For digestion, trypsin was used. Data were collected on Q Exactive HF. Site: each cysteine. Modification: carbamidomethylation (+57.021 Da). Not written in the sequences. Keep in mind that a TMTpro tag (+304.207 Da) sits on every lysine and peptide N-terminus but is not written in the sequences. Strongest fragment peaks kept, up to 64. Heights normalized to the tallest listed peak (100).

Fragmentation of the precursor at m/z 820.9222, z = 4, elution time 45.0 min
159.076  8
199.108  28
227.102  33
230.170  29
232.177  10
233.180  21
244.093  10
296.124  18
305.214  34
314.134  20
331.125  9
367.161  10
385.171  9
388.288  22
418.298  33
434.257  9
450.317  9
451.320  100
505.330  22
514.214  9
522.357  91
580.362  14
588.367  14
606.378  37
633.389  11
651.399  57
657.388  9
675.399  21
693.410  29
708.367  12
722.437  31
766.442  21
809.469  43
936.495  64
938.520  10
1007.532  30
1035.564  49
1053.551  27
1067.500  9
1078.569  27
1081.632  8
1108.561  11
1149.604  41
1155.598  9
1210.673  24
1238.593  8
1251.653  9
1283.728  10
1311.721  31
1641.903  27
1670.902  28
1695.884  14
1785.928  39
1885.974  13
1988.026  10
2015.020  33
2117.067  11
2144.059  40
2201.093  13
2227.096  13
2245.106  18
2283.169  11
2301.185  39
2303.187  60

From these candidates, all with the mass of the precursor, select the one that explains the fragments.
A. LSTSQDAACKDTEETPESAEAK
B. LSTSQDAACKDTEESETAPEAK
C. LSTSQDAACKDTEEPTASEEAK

The peptide is LSTSQDAACKDTEETPESAEAK (A).

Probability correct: 99%
Assigned peaks: y1 = 451.320, y2 = 522.357, b6 = 936.495, y3 = 651.399, y7 = 1035.564, y5 = 809.469, b11 = 1785.928, b3 = 606.378, cleaved tag = 305.214, int. PE = 227.102, b1 = 418.298, y4 = 722.437, b7 = 1007.532, b4 = 693.410, b10 = 1670.902, int. TP = 199.108, b8 = 1078.569, b2 = 505.330, b4-H2O = 675.399, int. PES = 314.134, int. PES-H2O = 296.124, b3-H2O = 588.367, int. CKD = 708.367, y3-H2O = 633.389, int. QD = 244.093, int. PESA = 385.171, int. SQD = 331.125, int. PESAE = 514.214, b9 = 1238.593, int. SA = 159.076